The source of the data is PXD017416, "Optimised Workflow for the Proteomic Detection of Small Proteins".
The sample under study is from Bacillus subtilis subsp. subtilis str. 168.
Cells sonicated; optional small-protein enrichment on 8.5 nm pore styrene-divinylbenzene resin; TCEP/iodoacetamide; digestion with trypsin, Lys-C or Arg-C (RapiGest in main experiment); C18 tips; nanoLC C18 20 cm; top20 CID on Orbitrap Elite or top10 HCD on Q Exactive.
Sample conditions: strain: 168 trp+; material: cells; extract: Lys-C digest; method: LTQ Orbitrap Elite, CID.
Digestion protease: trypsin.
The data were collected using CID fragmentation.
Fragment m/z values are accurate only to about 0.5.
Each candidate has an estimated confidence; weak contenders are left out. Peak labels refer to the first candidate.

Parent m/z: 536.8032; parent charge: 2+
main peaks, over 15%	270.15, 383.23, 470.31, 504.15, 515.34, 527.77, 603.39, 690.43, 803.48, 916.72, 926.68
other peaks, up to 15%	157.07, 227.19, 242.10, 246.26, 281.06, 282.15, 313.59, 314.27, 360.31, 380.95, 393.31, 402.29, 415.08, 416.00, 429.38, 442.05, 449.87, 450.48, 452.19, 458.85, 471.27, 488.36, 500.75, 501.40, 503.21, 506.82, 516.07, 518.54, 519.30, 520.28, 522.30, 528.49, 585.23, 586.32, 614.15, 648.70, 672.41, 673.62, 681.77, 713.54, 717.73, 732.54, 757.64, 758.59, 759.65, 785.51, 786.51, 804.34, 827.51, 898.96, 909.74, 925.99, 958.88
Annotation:
- b1, 157.07
- y2, 246.26
- b2, 270.15
- y3, 360.31
- b3, 383.23
- y7-18^2, 393.31
- y7^2, 402.29
- y8-18^2, 449.87
- y8^2, 458.85
- b4, 470.31
- b4 13C, 471.27
- y4, 488.36
- p-18^2, 527.77
- y5, 603.39
- y6-18, 672.41
- y6, 690.43
- y7-18, 785.51
- y7, 803.48
- y7 13C, 804.34
- b7, 827.51
- y8, 916.72
- b8, 926.68
Top candidate: [Carbamyl]-IILSDQNVK (prob. 0.85)
Monoisotopic mass: 1071.5924 Da
Intensity explained: 70%
Bond coverage: 8 of 8
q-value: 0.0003
Protein: Succinate--CoA ligase [ADP-forming] subunit beta (sucC, P80886)
Position in protein: 304-312
Organism: Bacillus subtilis
Stretches of unproven order: none